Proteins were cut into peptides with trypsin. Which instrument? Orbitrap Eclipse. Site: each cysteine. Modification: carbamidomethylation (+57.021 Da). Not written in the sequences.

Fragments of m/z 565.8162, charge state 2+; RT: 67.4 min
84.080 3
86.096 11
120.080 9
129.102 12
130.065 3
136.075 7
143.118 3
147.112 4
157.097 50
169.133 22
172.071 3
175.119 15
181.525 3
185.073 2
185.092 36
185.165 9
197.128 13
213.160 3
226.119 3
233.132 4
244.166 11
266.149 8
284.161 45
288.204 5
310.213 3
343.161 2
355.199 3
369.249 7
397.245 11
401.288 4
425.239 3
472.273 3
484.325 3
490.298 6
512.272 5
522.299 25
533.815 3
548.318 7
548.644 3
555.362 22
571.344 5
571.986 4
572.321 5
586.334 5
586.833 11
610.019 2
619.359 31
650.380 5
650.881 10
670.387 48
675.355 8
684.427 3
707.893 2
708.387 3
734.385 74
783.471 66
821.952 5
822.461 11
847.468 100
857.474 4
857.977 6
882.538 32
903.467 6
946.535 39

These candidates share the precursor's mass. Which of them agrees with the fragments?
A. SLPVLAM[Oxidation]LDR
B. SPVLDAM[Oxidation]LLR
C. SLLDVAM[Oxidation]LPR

Candidate B, SPVLDAM[Oxidation]LLR. Counting the matched b and y ions gives 4 for A, 13 for B and 2 for C.

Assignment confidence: 99%
Fragment matches: 86.096 -> Imm-L/I, 157.097 -> a2, 169.133 -> int. PV-CO, 175.119 -> y1, 185.092 -> b2, 185.165 -> int. VL-CO, 197.128 -> int. PV, 213.160 -> int. VL, 266.149 -> b3-H2O, 284.161 -> b3, 288.204 -> y2, 310.213 -> int. PVL, 369.249 -> a4, 397.245 -> b4, 401.288 -> y3, 425.239 -> int. PVLD, 484.325 -> y4-CH4SO, 490.298 -> y9-CH4SO²⁺, 512.272 -> b5, 522.299 -> y9²⁺, 533.815 -> precursor-CH4SO²⁺, 548.318 -> y4, 555.362 -> y5-CH4SO, 619.359 -> y5, 670.387 -> y6-CH4SO, 734.385 -> y6, 783.471 -> y7-CH4SO, 847.468 -> y7, 882.538 -> y8-CH4SO, 946.535 -> y8